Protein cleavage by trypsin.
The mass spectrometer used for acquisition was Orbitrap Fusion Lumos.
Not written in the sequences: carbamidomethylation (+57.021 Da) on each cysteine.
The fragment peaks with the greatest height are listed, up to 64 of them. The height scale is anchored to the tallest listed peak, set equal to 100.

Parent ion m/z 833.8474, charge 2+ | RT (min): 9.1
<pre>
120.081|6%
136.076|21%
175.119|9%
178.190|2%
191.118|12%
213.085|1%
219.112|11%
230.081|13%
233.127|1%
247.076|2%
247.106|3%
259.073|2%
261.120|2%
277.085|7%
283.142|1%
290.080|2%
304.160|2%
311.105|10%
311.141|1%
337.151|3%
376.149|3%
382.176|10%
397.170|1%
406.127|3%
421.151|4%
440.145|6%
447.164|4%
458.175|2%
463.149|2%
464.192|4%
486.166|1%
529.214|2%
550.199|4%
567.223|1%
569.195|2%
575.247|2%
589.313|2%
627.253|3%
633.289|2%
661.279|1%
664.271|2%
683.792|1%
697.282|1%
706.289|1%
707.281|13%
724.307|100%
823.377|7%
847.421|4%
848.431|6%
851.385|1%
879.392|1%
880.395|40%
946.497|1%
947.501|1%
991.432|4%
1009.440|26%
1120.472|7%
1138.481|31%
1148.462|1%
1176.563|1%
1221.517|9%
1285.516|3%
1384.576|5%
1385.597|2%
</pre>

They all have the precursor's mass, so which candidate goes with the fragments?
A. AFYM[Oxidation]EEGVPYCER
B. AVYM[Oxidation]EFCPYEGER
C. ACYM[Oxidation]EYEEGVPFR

A, i.e. AFYM[Oxidation]EEGVPYCER. Totals of matched b and y ions: 13 for A, 3 for B and 1 for C.

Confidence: 0.99
Matched peaks: 120.08 [imm(F)]; 136.08 [imm(Y)]; 175.12 [y1]; 191.12 [a2]; 219.11 [b2]; 259.07 [int M[Oxidation]E-H2O]; 277.09 [int M[Oxidation]E]; 283.14 [int FY-CO]; 290.08 [int CE]; 304.16 [y2]; 311.11 [int YM[Oxidation]]; 311.14 [int FY]; 382.18 [b3]; 406.13 [int M[Oxidation]EE]; 421.15 [int PYC]; 440.15 [int YM[Oxidation]E]; 447.16 [y3-NH3]; 458.18 [int FYM[Oxidation]]; 463.15 [int M[Oxidation]EEG]; 464.19 [y3]; 529.21 [b4]; 550.20 [int PYCE]; 569.20 [int YM[Oxidation]EE]; 627.25 [y4]; 707.28 [y5-NH3]; 724.31 [y5]; 823.38 [y6]; 879.39 [b8-CH4SO]; 880.40 [y7]; 991.43 [y8-H2O]; 1009.44 [y8]; 1120.47 [y9-H2O]; 1138.48 [y9]; 1221.52 [y10-CH4SO]; 1285.52 [y10]; 1384.58 [y11-CH4SO]